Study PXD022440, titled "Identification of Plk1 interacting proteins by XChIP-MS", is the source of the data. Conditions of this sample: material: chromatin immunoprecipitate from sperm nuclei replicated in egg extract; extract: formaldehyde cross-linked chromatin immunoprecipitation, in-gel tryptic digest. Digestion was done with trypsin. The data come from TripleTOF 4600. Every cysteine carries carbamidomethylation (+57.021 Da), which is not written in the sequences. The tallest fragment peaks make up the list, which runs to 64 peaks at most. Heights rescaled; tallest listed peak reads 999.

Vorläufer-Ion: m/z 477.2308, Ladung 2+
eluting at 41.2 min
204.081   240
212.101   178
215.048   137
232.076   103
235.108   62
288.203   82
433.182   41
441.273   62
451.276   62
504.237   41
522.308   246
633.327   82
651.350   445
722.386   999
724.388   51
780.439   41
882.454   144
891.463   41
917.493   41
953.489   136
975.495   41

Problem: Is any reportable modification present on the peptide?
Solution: No.

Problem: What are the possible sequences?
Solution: ACAEAYIR
Match probability: 99%

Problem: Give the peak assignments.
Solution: 722.386 y6; 651.350 y5; 522.308 y4; 204.081 a2; 232.076 b2; 288.203 y2; 235.108 int. AY; 451.276 y3

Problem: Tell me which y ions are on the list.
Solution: y2, y3, y4, y5 and y6.